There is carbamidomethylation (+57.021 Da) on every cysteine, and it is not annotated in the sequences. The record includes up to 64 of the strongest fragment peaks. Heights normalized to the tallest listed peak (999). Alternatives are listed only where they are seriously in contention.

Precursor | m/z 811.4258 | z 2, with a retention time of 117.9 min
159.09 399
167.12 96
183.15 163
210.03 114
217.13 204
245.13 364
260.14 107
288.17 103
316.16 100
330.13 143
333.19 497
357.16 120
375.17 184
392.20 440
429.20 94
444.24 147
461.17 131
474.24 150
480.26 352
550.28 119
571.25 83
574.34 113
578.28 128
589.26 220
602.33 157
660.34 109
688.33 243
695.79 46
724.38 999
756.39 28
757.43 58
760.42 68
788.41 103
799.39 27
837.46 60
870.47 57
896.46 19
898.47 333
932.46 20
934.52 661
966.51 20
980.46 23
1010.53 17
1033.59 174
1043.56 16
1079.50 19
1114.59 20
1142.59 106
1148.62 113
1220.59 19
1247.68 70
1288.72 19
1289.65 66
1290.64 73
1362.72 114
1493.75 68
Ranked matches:
- KMDVDVPLPFFWK (very high)
Modified residues: none; Monoisotopic mass: 1620.8374 Da; Matched intensity: 84%; Bond coverage: 10 of 12; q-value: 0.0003; Protein: Apolipoprotein B-100 (apoba, A0A1S3SQ44); Measured neutral mass: 1620.837 Da; Residues whose order the peaks leave open: P9-F10, W12-K13
Assigned peaks: 333.19 y2, 480.26 y3, 724.38 y5, 837.46 y6, 934.52 y7, 1033.59 y8, 1148.62 y9, 1247.68 y10, 1362.72 y11, 1493.75 y12, 260.14 b2, 375.17 b3, 474.24 b4, 589.26 b5, 688.33 b6, 898.47 b8, 1142.59 b10, 1289.65 b11, 316.16 y2-NH3, 357.16 b3-H2O, 571.25 b5-H2O, 660.34 a6, 870.47 a8, 1114.59 a10, 217.13 int(PF-CO), 245.13 int(PF), 330.13 int(DVD), 392.20 int(PFF), 461.17 int(MDVD), 578.28 int(PFFW), 602.33 int(PLPFF), 788.41 int(PLPFFW), 159.09 imm. W, 1290.64 b11 M+1

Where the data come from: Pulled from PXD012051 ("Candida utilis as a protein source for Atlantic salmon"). The specimen is from Salmo salar. Sample details: material: blood plasma. The proteins underwent trypsin digestion. Measured on Q Exactive.